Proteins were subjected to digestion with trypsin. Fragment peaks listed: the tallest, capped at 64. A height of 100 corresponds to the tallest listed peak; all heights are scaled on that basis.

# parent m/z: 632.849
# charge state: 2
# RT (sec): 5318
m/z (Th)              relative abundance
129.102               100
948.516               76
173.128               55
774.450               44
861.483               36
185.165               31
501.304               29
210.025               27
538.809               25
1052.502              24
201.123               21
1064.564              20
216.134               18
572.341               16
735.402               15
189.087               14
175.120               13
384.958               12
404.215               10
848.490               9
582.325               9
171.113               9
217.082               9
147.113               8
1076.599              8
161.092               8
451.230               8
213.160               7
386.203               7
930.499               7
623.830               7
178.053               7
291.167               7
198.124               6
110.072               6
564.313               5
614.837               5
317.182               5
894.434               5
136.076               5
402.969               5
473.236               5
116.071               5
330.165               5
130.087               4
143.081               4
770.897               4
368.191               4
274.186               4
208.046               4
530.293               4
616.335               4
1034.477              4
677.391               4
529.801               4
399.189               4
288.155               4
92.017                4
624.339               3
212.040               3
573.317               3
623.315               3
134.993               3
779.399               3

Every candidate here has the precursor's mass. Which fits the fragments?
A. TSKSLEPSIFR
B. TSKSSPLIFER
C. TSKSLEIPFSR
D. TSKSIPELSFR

Answer: B
Counting the matched b and y ions gives 9 for A, 11 for B, 9 for C and 9 for D.

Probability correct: 0.99
Peak assignments: a2 at 161.092, y1 at 175.120, b2 at 189.087, b3 at 317.182, b4-H2O at 386.203, b4 at 404.215, y3 at 451.230, b5-H2O at 473.236, y9-H2O²⁺ at 529.801, y9-NH3²⁺ at 530.293, y9²⁺ at 538.809, y4 at 564.313, y10-H2O²⁺ at 573.317, y10²⁺ at 582.325, precursor-NH3²⁺ at 624.339, y6 at 774.450, y7 at 861.483, y8-H2O at 930.499, y8 at 948.516